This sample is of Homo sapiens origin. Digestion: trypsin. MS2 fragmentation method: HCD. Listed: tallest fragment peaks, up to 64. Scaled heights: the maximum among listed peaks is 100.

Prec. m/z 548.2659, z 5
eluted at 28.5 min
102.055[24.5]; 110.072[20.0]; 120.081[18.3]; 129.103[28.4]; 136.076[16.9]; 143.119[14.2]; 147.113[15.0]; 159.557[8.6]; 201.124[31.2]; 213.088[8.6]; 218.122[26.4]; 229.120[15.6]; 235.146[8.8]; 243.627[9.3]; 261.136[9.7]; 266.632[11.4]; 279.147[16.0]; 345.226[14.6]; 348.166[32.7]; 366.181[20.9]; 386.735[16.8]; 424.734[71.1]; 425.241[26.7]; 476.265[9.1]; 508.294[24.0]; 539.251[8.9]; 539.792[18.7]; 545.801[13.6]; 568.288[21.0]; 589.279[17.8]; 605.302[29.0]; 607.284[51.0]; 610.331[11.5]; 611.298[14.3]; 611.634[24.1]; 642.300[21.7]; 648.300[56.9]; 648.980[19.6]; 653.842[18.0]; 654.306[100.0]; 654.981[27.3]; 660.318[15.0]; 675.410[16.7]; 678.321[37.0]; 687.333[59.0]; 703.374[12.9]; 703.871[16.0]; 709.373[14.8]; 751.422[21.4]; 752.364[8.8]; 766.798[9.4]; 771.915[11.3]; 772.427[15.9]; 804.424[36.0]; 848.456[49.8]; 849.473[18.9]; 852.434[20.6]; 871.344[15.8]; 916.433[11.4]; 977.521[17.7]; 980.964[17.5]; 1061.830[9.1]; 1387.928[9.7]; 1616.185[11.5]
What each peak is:
* 345.226 = y3 +AVR
* 508.294 = y4 +Y
* 751.422 = y6 +DK
* 848.456 = y7 +P
* 424.734 = y7++
* 977.521 = y8 +E
* 545.801 = y9++ +L
* 610.331 = y10++ +E
* 653.842 = y11++ +S
* 703.374 = y12++ +V
* 771.915 = y13++ +H
* 568.288 = y14+++ +C[Carbamidomethyl]
* 916.433 = y15++ +E
* 611.298 = y15+++
* 980.964 = y16++ +E
* 654.306 = y16+++
* 687.333 = y17+++ +V
* 279.147 = b2 +[Acetyl]-VH
* 366.181 = b3 +S
* 607.284 = b6 +PSG
* 678.321 = b7 +A
* 261.136 = b2-H2O
* 348.166 = b3-H2O
* 266.632 = b5-H2O++
* 589.279 = b6-H2O
* 660.318 = b7-H2O
* 201.124 = int VE-CO
* 213.088 = int PD
* 229.120 = int VE
* 102.055 = imm E
* 110.072 = imm H
* 136.076 = imm Y
* 611.634 = y15+++ M+1
* 703.871 = y12++ M+1
Peptide call: [Acetyl]-VHSPSGAVEEC[Carbamidomethyl]HVSELEPDKYAVR
Confidence in the match: secure, 99%
Formula: C117H181N33O41S | Precursor error: +4.3 ppm | Share of listed intensity explained: 61% | Protein: Filamin-B (FLNB, O75369) | Location: 2323-2346 | Species: Homo sapiens | Residues the ladder does not order: V1-H2, P4-G6, D19-K20, A22-R24